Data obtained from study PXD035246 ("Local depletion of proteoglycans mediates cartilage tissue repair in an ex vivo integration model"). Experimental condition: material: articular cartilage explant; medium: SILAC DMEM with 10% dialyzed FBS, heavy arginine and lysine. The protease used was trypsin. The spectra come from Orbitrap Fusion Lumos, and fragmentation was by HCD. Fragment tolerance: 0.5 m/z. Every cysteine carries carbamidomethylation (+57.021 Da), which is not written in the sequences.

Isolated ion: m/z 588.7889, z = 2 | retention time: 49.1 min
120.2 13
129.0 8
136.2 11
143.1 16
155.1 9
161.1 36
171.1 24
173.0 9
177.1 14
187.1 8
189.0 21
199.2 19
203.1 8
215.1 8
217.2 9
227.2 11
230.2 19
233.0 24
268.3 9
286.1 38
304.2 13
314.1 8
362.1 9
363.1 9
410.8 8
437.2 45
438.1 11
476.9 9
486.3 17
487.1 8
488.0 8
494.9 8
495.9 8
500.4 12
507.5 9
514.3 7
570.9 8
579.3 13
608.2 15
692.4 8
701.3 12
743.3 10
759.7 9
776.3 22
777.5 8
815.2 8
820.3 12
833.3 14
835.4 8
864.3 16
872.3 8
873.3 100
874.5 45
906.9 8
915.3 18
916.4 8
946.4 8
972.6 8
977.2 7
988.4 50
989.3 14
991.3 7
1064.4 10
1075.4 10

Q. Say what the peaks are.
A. y1 at 155.1, y4 at 500.4, y6 at 776.3, y7 at 873.3, y7^2 at 437.2, y8 at 988.4, y8^2 at 494.9, y9 at 1075.4, b2 at 189.0, b3 at 304.2, b3-18 at 286.1, a2 at 161.1, y6 M+1 at 777.5, y7 M+1 at 874.5, y8 M+1 at 989.3

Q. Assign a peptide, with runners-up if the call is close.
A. TSDPFETMLK[Label:13C(6)15N(2)]
Confidence: secure
Also possible: n/a

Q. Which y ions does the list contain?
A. y1, y4, y6, y7, y8 and y9.

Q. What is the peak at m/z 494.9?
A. The peak at m/z 494.9 belongs to y8^2, i.e. the last 8 residues (DPFETMLK), charge 2+.

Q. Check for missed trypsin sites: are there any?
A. None present.